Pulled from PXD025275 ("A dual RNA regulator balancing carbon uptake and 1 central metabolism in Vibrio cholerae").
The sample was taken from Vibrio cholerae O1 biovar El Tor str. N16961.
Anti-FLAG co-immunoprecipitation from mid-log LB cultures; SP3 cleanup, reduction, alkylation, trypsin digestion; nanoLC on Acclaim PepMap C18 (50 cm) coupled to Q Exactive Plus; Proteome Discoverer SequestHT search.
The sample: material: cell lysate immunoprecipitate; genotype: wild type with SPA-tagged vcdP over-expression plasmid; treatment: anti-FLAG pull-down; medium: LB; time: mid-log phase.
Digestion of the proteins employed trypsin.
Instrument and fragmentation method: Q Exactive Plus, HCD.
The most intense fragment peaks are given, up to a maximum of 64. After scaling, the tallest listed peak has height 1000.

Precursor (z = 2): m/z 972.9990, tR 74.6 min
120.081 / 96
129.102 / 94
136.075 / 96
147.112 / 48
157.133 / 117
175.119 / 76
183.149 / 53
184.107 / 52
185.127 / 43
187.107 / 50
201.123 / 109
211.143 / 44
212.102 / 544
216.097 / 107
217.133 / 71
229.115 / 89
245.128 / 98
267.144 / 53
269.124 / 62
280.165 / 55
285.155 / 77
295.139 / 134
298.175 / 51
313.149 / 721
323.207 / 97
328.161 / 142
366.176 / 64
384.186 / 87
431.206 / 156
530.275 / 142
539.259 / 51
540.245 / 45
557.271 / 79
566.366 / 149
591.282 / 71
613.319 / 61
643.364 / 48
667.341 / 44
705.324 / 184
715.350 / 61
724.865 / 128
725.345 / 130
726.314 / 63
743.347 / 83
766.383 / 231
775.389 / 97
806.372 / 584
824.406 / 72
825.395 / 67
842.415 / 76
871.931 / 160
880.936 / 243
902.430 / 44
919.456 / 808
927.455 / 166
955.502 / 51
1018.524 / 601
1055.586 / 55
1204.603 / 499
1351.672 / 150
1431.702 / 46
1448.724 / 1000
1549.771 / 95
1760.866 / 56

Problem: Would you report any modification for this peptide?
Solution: No, nothing to report.

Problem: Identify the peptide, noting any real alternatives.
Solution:
- AIPNTPFWVITNNNTSR, near certain, 99%

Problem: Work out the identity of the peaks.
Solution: imm(F) 120.081, a2 157.133, y1 175.119, int IP-CO 183.149, int PN-CO 184.107, b2 185.127, int IP 211.143, int PN 212.102, int NT 216.097, int PF-CO 217.133, int PF 245.128, int PNT-H2O 295.139, int PNT 313.149, int PFW 431.206, int PFWV 530.275, int PNTPF 557.271, y5 591.282, y6 705.324, y12²⁺ 724.865, int PNTPFW 743.347, y13-H2O²⁺ 766.383, y13²⁺ 775.389, y7 806.372, y15-H2O²⁺ 871.931, y15²⁺ 880.936, y8-NH3 902.430, y8 919.456, y9 1018.524, y10 1204.603, y11 1351.672, y12-NH3 1431.702, y12 1448.724, y13 1549.771, y15 1760.866

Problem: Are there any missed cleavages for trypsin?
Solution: No.

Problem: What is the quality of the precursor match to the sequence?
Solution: The m/z should be 973.0000 in theory, so the error is -1.0 ppm.

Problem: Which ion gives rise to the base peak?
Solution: At m/z 1448.724 the ion is y12, which denotes the last 12 residues (PFWVITNNNTSR), charge 1+.